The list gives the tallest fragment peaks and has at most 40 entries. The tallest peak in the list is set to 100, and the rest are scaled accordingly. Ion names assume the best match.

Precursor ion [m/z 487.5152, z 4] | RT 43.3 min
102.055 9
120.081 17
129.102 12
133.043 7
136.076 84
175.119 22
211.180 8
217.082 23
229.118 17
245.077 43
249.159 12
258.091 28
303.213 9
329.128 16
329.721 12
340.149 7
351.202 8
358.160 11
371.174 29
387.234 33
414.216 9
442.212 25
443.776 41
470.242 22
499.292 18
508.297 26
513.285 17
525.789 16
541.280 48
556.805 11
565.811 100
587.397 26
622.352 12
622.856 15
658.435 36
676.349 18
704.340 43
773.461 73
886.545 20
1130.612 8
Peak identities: 175.12 = y1, 303.21 = y2, 587.40 = y5, 658.44 = y6, 329.72 = y6²⁺, 773.46 = y7, 387.23 = y7²⁺, 886.55 = y8, 443.78 = y8²⁺, 508.30 = y9²⁺, 1130.61 = y10, 565.81 = y10²⁺, 622.35 = y11²⁺, 329.13 = b3, 442.21 = b4, 541.28 = b5, 704.34 = b6, 499.29 = y9-H2O²⁺, 556.81 = y10-H2O²⁺, 414.22 = a4, 513.29 = a5, 676.35 = a6, 217.08 = DE-CO internal, 229.12 = ID internal, 245.08 = DE internal, 258.09 = PC(cam) internal, 340.15 = IDE-H2O internal, 358.16 = IDE internal, 371.17 = PC(cam)I internal, 470.24 = PC(cam)IV internal, 102.06 = imm E, 133.04 = imm C(cam), 136.08 = imm Y, 622.86 = y11²⁺ 13C
Match: APC(cam)IVYIDEIDAVGKKR (0.98)
Modifications: carbamidomethylation on C3 | Elemental formula: C86H143N23O26S | Monoisotopic mass: 1946.0295 Da | Explained intensity: 93% | Bond coverage: 12 of 16 | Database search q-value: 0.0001 | Source protein: Mitochondrial inner membrane m-AAA protease component paraplegin (SPG7, Q9UQ90) | Protein's organism: Homo sapiens | Observed mass: 1946.032 Da

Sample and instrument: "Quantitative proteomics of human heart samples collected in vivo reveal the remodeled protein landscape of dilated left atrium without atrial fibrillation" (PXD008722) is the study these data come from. The sample material stems from Homo sapiens. Conditions of this sample: material: right atrium biopsy; clinical group: mitral valve regurgitation; fraction: 8. Protein digestion was performed with trypsin. Tandem mass spectra were obtained on Q Exactive by means of HCD fragmentation.